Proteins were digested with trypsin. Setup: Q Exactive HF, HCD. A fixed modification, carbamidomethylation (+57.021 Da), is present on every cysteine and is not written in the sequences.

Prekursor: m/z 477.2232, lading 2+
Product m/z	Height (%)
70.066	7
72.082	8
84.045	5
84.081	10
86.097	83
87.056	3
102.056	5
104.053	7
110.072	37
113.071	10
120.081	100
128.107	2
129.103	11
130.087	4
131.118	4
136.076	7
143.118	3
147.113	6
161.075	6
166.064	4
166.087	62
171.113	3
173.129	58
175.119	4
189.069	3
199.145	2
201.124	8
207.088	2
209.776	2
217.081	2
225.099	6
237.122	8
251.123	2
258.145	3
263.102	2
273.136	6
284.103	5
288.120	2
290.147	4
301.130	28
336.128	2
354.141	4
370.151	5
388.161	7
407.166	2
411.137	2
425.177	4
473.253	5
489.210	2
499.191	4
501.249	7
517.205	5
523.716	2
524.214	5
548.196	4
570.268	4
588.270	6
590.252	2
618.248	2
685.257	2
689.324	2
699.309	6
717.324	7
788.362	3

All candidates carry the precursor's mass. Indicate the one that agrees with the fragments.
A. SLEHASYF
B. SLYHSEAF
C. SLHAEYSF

Option B. Counting the matched b and y ions gives 3 for A, 9 for B and 3 for C.

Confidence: 0.95
Fragment assignments: 84.045 immonium E-H2O | 86.097 immonium L/I | 102.056 immonium E | 110.072 immonium H | 120.081 immonium F | 136.076 immonium Y | 166.087 y1 | 173.129 a2 | 201.124 b2 | 207.088 internal HS-H2O | 217.081 internal SE | 225.099 internal HS | 237.122 y2 | 251.123 b4^2 | 273.136 internal YH-CO | 288.120 internal SEA | 301.130 internal YH | 336.128 internal HSE-H2O | 354.141 internal HSE | 370.151 internal YHS-H2O | 388.161 internal YHS | 425.177 internal HSEA | 473.253 a4 | 501.249 b4 | 517.205 internal YHSE | 570.268 b5-H2O | 588.270 b5 | 590.252 y5 | 689.324 a6 | 699.309 b6-H2O | 717.324 b6 | 788.362 b7